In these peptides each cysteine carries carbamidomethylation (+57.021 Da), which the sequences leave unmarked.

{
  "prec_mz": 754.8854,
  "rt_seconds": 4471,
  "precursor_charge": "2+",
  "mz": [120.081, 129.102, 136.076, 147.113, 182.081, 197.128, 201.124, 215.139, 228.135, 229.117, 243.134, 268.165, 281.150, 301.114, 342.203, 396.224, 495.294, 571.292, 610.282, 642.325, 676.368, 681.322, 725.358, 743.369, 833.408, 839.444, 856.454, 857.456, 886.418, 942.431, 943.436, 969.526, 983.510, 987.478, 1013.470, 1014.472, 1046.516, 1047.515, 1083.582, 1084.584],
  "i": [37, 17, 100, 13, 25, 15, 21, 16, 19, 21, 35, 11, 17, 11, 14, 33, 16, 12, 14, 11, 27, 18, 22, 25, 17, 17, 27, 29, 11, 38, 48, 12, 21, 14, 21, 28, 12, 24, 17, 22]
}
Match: LEVFTNEPGIQVY (confidence 0.99)
Modifications: none
Calculated monoisotopic mass: 1507.7559 Da
Explained intensity: 40%
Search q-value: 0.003
Precursor neutral mass: 1507.756 Da
Peak annotations:
120.081 → immonium F
136.076 → immonium Y
182.081 → y_1
215.139 → a_2
243.134 → b_2
268.165 → int PGI
281.150 → y_2
342.203 → b_3
396.224 → int PGIQ
495.294 → int PGIQV
676.368 → y_6
833.408 → b_7
987.478 → b_9

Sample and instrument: Material from Segatella baroniae B14 was analysed. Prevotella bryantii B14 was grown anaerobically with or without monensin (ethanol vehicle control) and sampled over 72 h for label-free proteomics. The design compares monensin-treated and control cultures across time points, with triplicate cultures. The protease used was trypsin. The instrument was Q Exactive HF, and the fragmentation method was HCD.